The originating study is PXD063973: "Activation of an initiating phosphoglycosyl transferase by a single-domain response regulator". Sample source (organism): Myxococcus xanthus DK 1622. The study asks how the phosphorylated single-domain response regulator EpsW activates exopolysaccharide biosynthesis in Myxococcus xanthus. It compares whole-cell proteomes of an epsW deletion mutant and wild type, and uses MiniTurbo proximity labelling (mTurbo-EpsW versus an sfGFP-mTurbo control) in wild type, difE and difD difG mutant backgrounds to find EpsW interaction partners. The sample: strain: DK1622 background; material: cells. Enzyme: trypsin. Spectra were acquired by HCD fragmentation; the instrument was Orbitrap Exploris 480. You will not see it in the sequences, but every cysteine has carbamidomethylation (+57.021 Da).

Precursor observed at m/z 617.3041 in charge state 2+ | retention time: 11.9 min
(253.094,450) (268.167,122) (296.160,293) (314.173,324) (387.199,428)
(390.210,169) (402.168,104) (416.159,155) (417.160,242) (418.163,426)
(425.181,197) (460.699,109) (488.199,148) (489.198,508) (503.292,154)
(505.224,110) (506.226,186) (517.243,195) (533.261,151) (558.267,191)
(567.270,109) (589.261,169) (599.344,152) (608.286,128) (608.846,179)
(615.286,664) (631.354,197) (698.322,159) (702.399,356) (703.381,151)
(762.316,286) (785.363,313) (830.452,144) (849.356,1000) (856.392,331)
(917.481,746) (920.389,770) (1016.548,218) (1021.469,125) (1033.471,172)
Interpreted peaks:
- 390.21: y4
- 503.29: y5 +I
- 631.35: y6 +Q
- 702.40: y7 +A
- 830.45: y8 +Q
- 917.48: y9 +S
- 1016.55: y10 +V
Call: GCVSQAQISGAR
Reliability: 99%
PTMs: only the fixed ones; Molecular formula: C48H84N18O18S; Calculated mass: 1232.5932 Da; Precursor mass error: +0.4 ppm; Bond coverage: 7 of 11; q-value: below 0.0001; Organism: Myxococcus xanthus
Probably co-isolated: EALASM(ox)GGNPDR (2+, m/z 617.28): b3 314.17, y3 387.20, y5 558.27, y6 615.29, y7 762.32, y8 849.36, y9 920.39, y10 1033.47